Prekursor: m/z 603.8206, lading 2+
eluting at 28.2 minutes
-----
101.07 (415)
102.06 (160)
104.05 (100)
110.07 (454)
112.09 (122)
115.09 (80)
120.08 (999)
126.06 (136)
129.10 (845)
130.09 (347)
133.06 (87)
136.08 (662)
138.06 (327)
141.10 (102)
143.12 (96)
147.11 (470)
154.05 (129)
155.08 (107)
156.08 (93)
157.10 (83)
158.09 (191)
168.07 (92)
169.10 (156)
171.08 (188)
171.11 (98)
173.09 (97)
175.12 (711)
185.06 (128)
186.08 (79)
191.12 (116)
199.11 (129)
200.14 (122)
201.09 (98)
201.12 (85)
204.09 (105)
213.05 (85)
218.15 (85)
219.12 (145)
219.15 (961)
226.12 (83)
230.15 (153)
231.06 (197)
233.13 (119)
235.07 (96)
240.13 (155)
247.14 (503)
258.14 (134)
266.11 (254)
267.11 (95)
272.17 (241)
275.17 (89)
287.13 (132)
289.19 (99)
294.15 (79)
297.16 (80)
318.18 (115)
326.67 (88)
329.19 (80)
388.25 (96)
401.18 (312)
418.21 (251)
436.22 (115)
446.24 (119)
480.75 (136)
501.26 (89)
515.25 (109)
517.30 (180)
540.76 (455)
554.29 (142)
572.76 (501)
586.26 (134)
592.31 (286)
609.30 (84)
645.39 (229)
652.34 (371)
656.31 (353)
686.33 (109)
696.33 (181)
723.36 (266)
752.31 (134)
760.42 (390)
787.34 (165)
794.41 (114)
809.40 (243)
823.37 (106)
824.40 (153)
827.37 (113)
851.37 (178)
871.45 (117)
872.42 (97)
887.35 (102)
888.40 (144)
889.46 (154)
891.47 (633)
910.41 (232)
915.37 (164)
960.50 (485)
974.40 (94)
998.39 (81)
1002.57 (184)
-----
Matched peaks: 101.07 [immonium Q]; 102.06 [immonium E]; 120.08 [immonium F]; 129.10 [y1-H2O]; 130.09 [y1-NH3]; 147.11 [y1]; 219.15 [a2]; 247.14 [b2]; 258.14 [y2-NH3]; 275.17 [y2]; 318.18 [b3]; 388.25 [y3]; 436.22 [y7-H2O++]; 480.75 [y8++]; 517.30 [y4]; 554.29 [y9++]; 645.39 [y5]; 760.42 [y6]; 871.45 [y7-H2O]; 889.46 [y7]; 960.50 [y8]
Candidate: VFAEN(deam)KEIQK (very high, 98%)
PTMs: deamidation on N5
Error: -2.1 ppm
Explained intensity: 34%
Backbone bonds with an ion: 9 of 9
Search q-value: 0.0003
Protein's organism: Homo sapiens
Residues the ladder does not order: none

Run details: Sample source (organism): Homo sapiens. Conditions of this sample: strain: VCaP; material: prostate cancer cell line. Enzyme: trypsin. The spectra come from Q Exactive Plus, and fragmentation was by HCD.